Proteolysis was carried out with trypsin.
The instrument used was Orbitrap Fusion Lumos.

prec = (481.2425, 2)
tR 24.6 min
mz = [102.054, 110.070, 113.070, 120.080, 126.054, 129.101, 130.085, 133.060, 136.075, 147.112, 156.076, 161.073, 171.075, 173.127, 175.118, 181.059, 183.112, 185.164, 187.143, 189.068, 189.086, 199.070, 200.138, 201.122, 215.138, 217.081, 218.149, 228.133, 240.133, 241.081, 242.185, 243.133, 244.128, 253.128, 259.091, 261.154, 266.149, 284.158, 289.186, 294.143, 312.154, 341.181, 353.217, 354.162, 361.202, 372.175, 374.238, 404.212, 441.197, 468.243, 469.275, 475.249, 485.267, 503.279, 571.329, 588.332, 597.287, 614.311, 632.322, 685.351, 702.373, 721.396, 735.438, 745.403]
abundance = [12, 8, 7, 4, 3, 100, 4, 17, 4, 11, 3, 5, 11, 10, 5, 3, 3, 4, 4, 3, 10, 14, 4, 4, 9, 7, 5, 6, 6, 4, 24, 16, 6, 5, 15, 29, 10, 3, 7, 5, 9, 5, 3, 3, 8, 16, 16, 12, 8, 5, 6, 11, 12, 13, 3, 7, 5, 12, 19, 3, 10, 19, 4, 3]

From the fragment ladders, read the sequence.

With m/z 481.2425 and charge 2+, the precursor has a neutral mass of 960.470 Da.

y ladder as read from the C-terminus, with water plus a proton (19.018) as the base:
y1 133.060: +114.042 = N
y2 261.154: +128.094 = K
y3 374.238: +113.084 = L/I
y4 503.279: +129.041 = E
y5 632.322: +129.043 = E
y6 745.403: +113.081 = L/I
From the last y ion up to MH+: 216.07 = a gap that fits D + T, or E + S (order open)

Combined: {216.07}LEELKN. These steps give only the mass of each gap. Leu and Ile weigh the same, so both are written L.

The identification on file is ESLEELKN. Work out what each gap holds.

216.07: ES, 216.075 by calculation
Peptide mass: 960.476 Da (calculated).

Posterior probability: 99%
Interpreted peaks: 102.054 a1+; 133.060 y1+; 189.086 a2+; 199.070 b2-H2O+; 217.081 b2+; 244.128 y2-NH3+; 261.154 y2+; 312.154 b3-H2O+; 354.162 internal LEE-H2O; 372.175 internal LEE; 374.238 y3+; 441.197 b4-H2O+; 485.267 y4-H2O+; 503.279 y4+; 614.311 y5-H2O+; 632.322 y5+; 745.403 y6+